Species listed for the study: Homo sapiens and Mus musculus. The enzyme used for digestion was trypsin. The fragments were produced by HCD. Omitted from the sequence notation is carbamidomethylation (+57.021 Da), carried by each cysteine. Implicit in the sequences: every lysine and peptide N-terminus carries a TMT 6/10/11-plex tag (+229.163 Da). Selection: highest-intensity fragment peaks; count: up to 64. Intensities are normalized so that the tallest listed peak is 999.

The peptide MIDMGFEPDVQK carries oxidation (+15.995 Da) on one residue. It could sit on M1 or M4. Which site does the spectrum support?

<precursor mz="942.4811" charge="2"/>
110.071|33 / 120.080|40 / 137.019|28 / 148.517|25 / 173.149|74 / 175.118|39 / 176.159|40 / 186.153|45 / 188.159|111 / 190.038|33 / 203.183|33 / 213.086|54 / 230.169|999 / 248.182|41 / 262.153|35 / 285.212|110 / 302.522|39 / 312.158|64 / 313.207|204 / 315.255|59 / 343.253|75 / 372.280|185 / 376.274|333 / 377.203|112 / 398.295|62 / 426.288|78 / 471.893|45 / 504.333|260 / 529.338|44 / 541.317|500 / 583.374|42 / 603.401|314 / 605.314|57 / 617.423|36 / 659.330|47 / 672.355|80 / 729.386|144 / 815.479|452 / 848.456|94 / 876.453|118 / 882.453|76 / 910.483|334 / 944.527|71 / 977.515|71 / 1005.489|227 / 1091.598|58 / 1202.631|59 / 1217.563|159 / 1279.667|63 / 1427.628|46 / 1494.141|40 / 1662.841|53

Answer: M1 (M[+15.9949]IDMGFEPDVQK). The observation of b1 at 377.203, b3 at 605.314 and y9 at 1279.667 is consistent with M1 and inconsistent with M4.

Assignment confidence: probable, 90%
Peak annotations:
  120.080 Imm-F
  230.169 cleaved tag
  376.274 y1
  377.203 b1
  426.288 b2-CH4SO
  504.333 y2
  541.317 b3-CH4SO
  603.401 y3
  605.314 b3
  672.355 b4-CH4SO
  815.479 y5
  910.483 p-CH4SO^2
  944.527 y6
  1005.489 b7-CH4SO
  1091.598 y7
  1217.563 b9-CH4SO
  1279.667 y9